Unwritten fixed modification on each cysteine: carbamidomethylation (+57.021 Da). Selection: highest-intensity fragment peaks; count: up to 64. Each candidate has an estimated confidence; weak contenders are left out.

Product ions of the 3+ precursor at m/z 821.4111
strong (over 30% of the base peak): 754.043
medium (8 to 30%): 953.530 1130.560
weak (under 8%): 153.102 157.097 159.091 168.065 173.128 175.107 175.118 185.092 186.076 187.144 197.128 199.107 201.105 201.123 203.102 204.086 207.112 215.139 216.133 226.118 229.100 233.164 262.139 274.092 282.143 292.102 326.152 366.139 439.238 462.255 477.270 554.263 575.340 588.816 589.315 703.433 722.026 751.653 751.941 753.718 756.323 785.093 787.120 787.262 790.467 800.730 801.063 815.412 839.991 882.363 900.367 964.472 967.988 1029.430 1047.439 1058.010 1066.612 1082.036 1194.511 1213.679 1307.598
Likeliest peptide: TTPPMLDSDGSFFLYSKLTVDK (0.99)
PTMs: none | Calculated monoisotopic mass: 2461.2087 Da | Precursor mass error: +1.1 ppm | Explained intensity: 61% | Bond coverage: 11 of 21 | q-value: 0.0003 | Order taken from the database: P4-M5, L6-F12, T19-V20, D21-K22
Fragment matches:
| m/z | ion |
|---|---|
| 175.107 | a2 |
| 185.092 | b2-H2O |
| 203.102 | b2 |
| 262.139 | y2 |
| 282.143 | b3-H2O |
| 326.152 | PPM internal |
| 439.238 | PPML internal |
| 462.255 | y4 |
| 477.270 | y8(2+) |
| 554.263 | PPMLD internal |
| 575.340 | y5 |
| 703.433 | y6 |
| 754.043 | y20(3+) |
| 790.467 | y7 |
| 815.412 | precursor-H2O(3+) |
| 953.530 | y8 |
| 967.988 | y17(2+) |
| 1066.612 | y9 |
| 1082.036 | y19(2+) |
| 1130.560 | y20(2+) |
| 1213.679 | y10 |

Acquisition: Experimental condition: material: plasma. Digestion enzyme: trypsin. Precursors were fragmented using HCD.